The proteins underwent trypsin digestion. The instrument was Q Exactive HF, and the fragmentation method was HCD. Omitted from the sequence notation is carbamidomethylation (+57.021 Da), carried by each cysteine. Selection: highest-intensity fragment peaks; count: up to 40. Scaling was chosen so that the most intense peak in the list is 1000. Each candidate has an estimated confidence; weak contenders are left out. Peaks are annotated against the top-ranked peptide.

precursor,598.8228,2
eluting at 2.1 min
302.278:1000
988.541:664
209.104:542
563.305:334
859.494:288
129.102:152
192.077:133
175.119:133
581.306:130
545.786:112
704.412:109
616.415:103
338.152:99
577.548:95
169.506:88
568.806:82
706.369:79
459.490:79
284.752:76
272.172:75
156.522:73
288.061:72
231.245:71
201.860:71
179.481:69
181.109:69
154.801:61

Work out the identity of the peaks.
y8	988.541
b2	209.104
y9^2+	563.305
y7	859.494
y1	175.119
y5	616.415
b3	338.152
a2	181.109

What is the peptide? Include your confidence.
AHENEITKVR [0.99]

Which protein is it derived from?
Decorin (DCN, P07585), residues 157 to 166.